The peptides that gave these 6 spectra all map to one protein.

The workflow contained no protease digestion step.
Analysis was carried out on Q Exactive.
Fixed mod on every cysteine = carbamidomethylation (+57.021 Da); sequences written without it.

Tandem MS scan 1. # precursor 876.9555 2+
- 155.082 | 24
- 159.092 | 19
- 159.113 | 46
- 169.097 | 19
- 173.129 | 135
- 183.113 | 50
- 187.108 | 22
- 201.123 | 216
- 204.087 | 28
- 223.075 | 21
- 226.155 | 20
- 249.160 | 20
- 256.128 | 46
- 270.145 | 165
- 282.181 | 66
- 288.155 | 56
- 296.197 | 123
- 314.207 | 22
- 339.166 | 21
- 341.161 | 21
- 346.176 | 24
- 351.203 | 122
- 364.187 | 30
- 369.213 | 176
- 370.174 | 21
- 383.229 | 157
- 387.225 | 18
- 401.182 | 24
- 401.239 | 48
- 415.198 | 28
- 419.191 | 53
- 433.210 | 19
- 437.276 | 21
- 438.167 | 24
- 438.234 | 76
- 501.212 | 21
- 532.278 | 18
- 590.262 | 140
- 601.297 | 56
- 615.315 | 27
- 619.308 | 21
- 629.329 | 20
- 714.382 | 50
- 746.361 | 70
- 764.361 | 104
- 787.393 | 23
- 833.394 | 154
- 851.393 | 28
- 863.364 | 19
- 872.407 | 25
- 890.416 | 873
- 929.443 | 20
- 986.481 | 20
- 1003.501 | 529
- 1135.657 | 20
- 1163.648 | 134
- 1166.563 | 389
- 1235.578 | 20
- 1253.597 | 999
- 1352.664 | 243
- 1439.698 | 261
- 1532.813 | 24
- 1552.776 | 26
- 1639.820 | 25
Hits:
* ISLSVSYIGSRPASNMA (high)
Fragment assignments: 159.113 [internal SV-CO], 169.097 [internal PA], 173.129 [a2], 183.113 [b2-H2O], 187.108 [internal SV], 201.123 [b2], 256.128 [internal PAS], 270.145 [internal SLS-H2O], 288.155 [internal SLS], 296.197 [b3-H2O], 314.207 [b3], 346.176 [internal SYI-H2O], 364.187 [internal SYI], 370.174 [internal PASN], 383.229 [b4-H2O], 387.225 [internal SLSV], 401.239 [b4], 501.212 [internal PASNM], 590.262 [y6], 746.361 [y7], 833.394 [y8], 872.407 [y9-H2O], 890.416 [y9], 986.481 [y10-NH3], 1003.501 [y10], 1163.648 [b11], 1166.563 [y11], 1235.578 [y12-H2O], 1253.597 [y12], 1352.664 [y13], 1439.698 [y14], 1532.813 [b15], 1552.776 [y15], 1639.820 [y16]

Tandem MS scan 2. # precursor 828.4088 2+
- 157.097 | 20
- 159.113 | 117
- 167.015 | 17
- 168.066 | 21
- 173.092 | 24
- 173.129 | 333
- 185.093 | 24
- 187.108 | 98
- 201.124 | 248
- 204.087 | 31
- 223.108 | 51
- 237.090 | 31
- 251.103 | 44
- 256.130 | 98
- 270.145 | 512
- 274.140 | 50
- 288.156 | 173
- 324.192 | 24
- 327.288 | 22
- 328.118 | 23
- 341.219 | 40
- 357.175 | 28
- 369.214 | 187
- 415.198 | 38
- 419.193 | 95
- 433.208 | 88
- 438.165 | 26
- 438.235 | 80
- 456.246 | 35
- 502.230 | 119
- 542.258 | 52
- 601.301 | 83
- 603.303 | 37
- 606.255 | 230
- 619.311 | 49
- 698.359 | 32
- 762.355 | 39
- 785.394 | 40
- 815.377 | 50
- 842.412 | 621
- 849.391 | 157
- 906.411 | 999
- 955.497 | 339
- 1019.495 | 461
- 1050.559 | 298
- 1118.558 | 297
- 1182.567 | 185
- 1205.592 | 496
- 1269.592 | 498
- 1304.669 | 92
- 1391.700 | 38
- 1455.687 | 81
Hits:
* SLSVSYIGSRPASNM(ox)A (high)
Fragment assignments: 159.113 [internal SV-CO], 173.092 [y2-CH4SO], 173.129 [a2], 187.108 [internal SV], 201.124 [b2], 223.108 [internal SY-CO], 237.090 [y2], 251.103 [internal SY], 256.130 [internal PAS], 270.145 [b3-H2O], 274.140 [internal SVS], 288.156 [b3], 369.214 [b4-H2O], 438.165 [y4], 456.246 [b5-H2O], 542.258 [y6-CH4SO], 606.255 [y6], 619.311 [b6-H2O], 698.359 [y7-CH4SO], 762.355 [y7], 785.394 [y8-CH4SO], 842.412 [y9-CH4SO], 849.391 [y8], 906.411 [y9], 955.497 [y10-CH4SO], 1019.495 [y10], 1050.559 [b10], 1118.558 [y11-CH4SO], 1182.567 [y11], 1205.592 [y12-CH4SO], 1269.592 [y12], 1304.669 [y13-CH4SO], 1391.700 [y14-CH4SO], 1455.687 [y14]

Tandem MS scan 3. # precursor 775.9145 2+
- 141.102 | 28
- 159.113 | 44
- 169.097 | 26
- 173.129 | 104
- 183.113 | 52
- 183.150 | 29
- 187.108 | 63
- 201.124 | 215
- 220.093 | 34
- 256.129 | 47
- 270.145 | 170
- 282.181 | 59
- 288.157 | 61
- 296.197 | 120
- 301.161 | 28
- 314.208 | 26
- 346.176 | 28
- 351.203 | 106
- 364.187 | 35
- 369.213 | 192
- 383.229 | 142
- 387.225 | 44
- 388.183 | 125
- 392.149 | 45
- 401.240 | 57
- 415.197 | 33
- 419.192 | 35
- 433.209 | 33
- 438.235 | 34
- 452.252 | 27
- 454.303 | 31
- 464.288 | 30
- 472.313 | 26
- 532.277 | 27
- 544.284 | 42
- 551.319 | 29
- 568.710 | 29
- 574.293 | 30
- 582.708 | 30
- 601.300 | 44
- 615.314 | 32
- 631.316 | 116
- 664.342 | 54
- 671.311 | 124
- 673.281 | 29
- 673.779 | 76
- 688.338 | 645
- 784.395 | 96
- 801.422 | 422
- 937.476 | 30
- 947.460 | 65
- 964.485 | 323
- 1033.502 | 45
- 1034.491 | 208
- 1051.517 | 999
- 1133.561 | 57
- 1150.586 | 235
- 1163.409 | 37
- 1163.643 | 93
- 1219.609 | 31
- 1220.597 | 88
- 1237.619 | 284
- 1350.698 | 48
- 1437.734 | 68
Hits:
* ISLSVSYIGSRPASN (high)
Fragment assignments: 141.102 [internal PA-CO], 159.113 [internal SV-CO], 169.097 [internal PA], 173.129 [a2], 183.113 [b2-H2O], 187.108 [internal SV], 201.124 [b2], 220.093 [y2], 256.129 [internal PAS], 270.145 [internal SLS-H2O], 288.157 [internal SLS], 296.197 [b3-H2O], 301.161 [internal GSR], 314.208 [b3], 346.176 [internal SYI-H2O], 364.187 [internal SYI], 383.229 [b4-H2O], 387.225 [internal SLSV], 388.183 [y4], 401.240 [b4], 544.284 [y5], 631.316 [y6], 671.311 [y7-NH3], 688.338 [y7], 784.395 [y8-NH3], 801.422 [y8], 947.460 [y9-NH3], 964.485 [y9], 1033.502 [y10-H2O], 1034.491 [y10-NH3], 1051.517 [y10], 1133.561 [y11-NH3], 1150.586 [y11], 1163.643 [b11], 1219.609 [y12-H2O], 1220.597 [y12-NH3], 1237.619 [y12], 1350.698 [y13], 1437.734 [y14]

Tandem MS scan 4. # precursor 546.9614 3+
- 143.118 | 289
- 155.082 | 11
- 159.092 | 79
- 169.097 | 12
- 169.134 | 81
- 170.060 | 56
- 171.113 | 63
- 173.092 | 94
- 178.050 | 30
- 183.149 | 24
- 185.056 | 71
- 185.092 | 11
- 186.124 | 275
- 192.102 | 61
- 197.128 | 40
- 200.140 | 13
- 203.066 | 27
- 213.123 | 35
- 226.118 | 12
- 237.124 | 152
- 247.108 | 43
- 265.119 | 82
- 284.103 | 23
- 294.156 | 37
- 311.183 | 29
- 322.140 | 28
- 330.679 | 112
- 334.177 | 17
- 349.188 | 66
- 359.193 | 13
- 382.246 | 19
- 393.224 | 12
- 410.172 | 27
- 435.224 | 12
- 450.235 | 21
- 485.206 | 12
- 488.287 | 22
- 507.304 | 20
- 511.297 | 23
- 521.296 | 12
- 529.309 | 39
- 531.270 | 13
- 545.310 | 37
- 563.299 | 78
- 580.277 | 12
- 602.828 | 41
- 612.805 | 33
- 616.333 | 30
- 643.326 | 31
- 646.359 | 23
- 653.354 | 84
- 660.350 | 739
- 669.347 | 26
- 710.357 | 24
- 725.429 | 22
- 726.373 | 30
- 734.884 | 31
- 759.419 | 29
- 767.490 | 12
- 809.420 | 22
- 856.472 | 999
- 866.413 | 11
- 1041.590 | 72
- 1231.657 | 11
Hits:
* GLYTYGKPVPGRVTM (high)
Fragment assignments: 143.118 [a2], 155.082 [internal PG], 169.134 [internal PV-CO], 171.113 [b2], 186.124 [internal GK], 197.128 [internal PV], 237.124 [internal YT-CO], 247.108 [internal YT-H2O], 265.119 [internal YT], 311.183 [internal PGR], 322.140 [internal TYG], 330.679 [y6²⁺], 334.177 [b3], 349.188 [internal YGK], 382.246 [internal GKPV], 435.224 [b4], 450.235 [internal TYGK], 485.206 [internal YTYG], 507.304 [internal PVPGR], 511.297 [internal PGRVT], 521.296 [y10²⁺], 563.299 [y5], 580.277 [b5-H2O], 602.828 [y11²⁺], 643.326 [y6-NH3], 653.354 [y12²⁺], 660.350 [y6], 726.373 [y13-NH3²⁺], 734.884 [y13²⁺], 759.419 [y7], 856.472 [y8], 1041.590 [y10]

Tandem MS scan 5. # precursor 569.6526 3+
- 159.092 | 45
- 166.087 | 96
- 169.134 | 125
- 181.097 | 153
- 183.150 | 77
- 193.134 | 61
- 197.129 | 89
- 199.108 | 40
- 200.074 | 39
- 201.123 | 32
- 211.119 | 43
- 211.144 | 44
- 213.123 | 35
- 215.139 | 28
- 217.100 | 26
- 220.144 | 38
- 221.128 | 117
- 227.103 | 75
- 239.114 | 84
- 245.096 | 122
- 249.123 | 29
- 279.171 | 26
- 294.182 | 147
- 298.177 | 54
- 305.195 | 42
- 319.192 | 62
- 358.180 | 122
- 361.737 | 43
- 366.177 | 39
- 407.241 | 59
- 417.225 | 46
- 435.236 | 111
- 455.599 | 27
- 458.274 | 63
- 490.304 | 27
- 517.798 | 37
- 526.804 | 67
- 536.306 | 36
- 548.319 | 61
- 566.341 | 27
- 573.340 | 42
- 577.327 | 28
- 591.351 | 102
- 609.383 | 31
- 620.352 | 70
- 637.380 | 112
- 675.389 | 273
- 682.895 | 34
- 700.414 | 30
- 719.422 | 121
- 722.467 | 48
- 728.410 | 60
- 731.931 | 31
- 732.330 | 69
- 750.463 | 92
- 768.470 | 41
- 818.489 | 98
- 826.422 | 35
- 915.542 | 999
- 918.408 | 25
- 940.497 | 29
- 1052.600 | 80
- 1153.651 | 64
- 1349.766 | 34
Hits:
* M(ox)PLPVTHPVVRNALF (high)
Fragment assignments: 166.087 [y1], 169.134 [internal PV-CO], 181.097 [b2-CH4SO], 183.150 [internal PL-CO], 197.129 [internal PV], 201.123 [internal VT], 211.119 [internal TH-CO], 211.144 [internal PL], 217.100 [a2], 239.114 [internal TH], 245.096 [b2], 279.171 [y2], 294.182 [b3-CH4SO], 298.177 [internal PVT], 358.180 [b3], 435.236 [internal PVTH], 458.274 [y8²⁺], 490.304 [b5-CH4SO], 526.804 [y9²⁺], 548.319 [p-CH4SO³⁺], 566.341 [internal PVVRN], 577.327 [y10²⁺], 591.351 [b6-CH4SO], 620.352 [y5], 637.380 [internal PVVRNA], 675.389 [y12²⁺], 719.422 [y6], 728.410 [b7-CH4SO], 731.931 [y13²⁺], 818.489 [y7], 915.542 [y8], 1052.600 [y9], 1153.651 [y10], 1349.766 [y12]

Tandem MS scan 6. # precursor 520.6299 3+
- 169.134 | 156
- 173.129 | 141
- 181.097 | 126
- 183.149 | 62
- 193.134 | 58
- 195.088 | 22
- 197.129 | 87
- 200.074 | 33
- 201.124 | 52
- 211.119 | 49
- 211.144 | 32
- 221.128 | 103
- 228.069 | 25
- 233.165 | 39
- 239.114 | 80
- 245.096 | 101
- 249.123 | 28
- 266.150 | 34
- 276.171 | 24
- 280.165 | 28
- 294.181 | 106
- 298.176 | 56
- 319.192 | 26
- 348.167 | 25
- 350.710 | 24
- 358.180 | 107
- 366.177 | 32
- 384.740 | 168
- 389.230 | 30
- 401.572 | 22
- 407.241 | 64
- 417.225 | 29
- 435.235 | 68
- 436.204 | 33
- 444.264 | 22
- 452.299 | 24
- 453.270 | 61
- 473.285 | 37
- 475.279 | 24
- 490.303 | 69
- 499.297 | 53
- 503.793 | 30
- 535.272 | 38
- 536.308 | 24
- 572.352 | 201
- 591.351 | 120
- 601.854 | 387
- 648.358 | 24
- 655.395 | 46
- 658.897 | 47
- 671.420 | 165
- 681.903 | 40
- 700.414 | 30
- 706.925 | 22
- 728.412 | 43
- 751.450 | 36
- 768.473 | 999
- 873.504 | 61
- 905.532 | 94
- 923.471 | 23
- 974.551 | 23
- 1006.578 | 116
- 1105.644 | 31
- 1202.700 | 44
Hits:
* M(ox)PLPVTHPVVRNAL (high)
Fragment assignments: 169.134 [internal PV-CO], 173.129 [internal VT-CO], 181.097 [b2-CH4SO], 183.149 [internal PL-CO], 197.129 [internal PV], 201.124 [internal VT], 211.119 [internal TH-CO], 211.144 [internal PL], 239.114 [internal TH], 245.096 [b2], 280.165 [internal PVT-H2O], 294.181 [b3-CH4SO], 298.176 [internal PVT], 358.180 [b3], 384.740 [y7²⁺], 401.572 [y11³⁺], 435.235 [internal PVTH], 452.299 [internal PVVR], 453.270 [y8²⁺], 473.285 [y4], 490.303 [b5-CH4SO], 499.297 [p-CH4SO³⁺], 503.793 [y9²⁺], 572.352 [y5], 591.351 [b6-CH4SO], 601.854 [y11²⁺], 671.420 [y6], 706.925 [y13²⁺], 728.412 [b7-CH4SO], 751.450 [y7-NH3], 768.473 [y7], 905.532 [y8], 1006.578 [y9], 1105.644 [y10], 1202.700 [y11]

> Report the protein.
Alpha-2-macroglobulin (A2M, Q7SIH1, Bos taurus).